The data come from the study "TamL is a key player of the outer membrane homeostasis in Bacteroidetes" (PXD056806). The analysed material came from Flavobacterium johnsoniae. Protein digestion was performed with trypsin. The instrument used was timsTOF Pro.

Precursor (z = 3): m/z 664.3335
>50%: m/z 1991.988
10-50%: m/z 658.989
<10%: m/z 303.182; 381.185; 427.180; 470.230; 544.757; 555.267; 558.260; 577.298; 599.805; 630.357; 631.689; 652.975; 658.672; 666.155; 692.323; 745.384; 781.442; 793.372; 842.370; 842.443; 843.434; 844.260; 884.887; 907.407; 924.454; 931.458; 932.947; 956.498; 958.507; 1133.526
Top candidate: KGDYLDTNKNPDVN[+0.9840]LGAR, very likely, 90%
PTMs: deamidation on N14 | Chemical formula: C84H135N25O31 | Share of listed intensity explained: 19% | Source protein: RagB/SusD family nutrient uptake outer membrane protein (BKM63_00025, A0A1J7BYA9) | Protein positions: 503-520 | Taxon: Flavobacterium johnsoniae | Measured neutral mass: 1989.979 Da | Order taken from the database: K1-L5, V13-L15, G16-R18
Peak assignments: 303.182 y3, 470.230 y9-NH3++, 577.298 b5, 599.805 y11++, 630.357 y6, 692.323 b6, 745.384 y7, 793.372 b7, 842.443 y8, 907.407 b8, 956.498 y9